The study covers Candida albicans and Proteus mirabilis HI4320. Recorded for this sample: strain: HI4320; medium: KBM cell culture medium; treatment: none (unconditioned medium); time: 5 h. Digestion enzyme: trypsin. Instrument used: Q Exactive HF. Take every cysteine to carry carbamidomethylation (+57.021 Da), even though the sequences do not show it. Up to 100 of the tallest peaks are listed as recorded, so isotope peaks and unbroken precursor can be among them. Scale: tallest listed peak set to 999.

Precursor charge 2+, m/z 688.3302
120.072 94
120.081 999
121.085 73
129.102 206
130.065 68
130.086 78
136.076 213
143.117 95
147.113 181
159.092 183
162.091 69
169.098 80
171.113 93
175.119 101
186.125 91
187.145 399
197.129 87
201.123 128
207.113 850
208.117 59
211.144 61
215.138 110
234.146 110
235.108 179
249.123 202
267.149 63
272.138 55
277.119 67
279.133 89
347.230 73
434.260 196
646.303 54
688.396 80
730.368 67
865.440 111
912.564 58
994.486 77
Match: SFFESGTWSLSK (confident, 99%)
PTMs: none | Formula: C64H90N14O20 | Calculated monoisotopic mass: 1374.6456 Da | Bonds covered: 7 of 11 | Source protein: Copper homeostasis lipoprotein (cutF, B4F250) | Location: 77-88 | Protein's organism: Proteus mirabilis
Peaks accounted for: 147.113 = y(1); 234.146 = y(2); 347.230 = y(3); 434.260 = y(4); 865.440 = y(8); 994.486 = y(9); 235.108 = b(2); 129.102 = y(1)-H2O; 130.086 = y(1)-NH3; 207.113 = a(2); 201.123 = internal SL; 249.123 = internal FE-CO; 277.119 = internal FE; 120.081 = imm. F; 159.092 = imm. W; 121.085 = imm. F 13C; 208.117 = a(2) 13C